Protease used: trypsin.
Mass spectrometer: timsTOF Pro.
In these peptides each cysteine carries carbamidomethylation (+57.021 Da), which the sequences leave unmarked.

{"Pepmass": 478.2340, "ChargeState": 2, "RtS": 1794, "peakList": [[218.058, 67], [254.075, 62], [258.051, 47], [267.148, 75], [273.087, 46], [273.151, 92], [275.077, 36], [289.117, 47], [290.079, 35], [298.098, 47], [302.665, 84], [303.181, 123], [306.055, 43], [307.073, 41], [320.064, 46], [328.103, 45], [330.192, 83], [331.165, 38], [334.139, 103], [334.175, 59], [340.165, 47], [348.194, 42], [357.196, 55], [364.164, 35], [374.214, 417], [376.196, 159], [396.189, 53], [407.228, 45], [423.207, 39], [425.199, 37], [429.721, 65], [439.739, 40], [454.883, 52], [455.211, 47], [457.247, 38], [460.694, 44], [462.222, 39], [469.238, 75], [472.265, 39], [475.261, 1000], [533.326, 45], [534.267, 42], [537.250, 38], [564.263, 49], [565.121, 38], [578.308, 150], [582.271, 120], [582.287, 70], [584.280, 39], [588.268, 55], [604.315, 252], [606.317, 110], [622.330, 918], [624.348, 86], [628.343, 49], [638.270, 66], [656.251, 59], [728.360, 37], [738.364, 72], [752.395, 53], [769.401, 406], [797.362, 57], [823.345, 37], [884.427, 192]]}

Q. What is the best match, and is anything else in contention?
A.
- ADFFTAGAR [very strong]

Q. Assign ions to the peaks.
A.
302.665 y6-H2O^2+
303.181 y3
334.139 b3
374.214 y4
376.196 y7-H2O^2+
396.189 internal FFT
457.247 y5-H2O
475.261 y5
604.315 y6-H2O
622.330 y6
769.401 y7
884.427 y8

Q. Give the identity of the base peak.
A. The ion y5 accounts for m/z 475.261: the last 5 residues (TAGAR), charge 1+.

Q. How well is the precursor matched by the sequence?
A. The error is -2.6 ppm, given a calculated m/z of 478.2352.